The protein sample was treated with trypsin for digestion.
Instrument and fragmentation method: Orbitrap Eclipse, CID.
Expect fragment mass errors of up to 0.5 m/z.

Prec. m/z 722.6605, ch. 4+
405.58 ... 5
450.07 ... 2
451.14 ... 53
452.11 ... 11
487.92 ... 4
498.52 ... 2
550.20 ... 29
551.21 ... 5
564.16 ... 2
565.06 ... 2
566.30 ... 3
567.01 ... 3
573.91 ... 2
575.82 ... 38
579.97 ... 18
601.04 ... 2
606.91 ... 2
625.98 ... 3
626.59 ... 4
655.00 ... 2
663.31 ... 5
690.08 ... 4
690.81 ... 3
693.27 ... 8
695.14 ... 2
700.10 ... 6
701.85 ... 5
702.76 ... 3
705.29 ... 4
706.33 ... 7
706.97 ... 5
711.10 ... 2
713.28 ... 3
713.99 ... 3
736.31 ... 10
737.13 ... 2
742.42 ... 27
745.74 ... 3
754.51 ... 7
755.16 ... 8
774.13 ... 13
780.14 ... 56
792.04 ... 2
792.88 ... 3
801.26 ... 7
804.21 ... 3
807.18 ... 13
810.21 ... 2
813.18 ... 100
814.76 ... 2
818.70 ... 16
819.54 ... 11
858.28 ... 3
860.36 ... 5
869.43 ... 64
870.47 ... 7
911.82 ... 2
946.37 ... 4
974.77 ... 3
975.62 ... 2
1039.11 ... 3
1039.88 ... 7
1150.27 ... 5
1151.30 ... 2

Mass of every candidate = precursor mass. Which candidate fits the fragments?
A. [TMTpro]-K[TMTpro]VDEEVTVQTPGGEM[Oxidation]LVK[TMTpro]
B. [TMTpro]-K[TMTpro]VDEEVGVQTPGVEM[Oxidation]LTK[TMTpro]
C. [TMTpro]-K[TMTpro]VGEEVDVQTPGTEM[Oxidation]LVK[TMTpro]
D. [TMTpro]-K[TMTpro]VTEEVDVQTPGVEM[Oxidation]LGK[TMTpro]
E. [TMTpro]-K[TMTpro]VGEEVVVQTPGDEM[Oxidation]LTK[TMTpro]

[TMTpro]-K[TMTpro]VDEEVTVQTPGGEM[Oxidation]LVK[TMTpro], candidate A. Per candidate, the matched b and y ions number 19 for A, 3 for B, 12 for C, 14 for D and 6 for E.

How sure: 99%
Peak annotations:
mz,ion
451.14,y1
452.11,y1 M+1
550.20,y2
551.21,y2 M+1
575.82,y8(2+)
663.31,y3
818.70,b9(2+)
869.43,b10(2+)
946.37,b12(2+)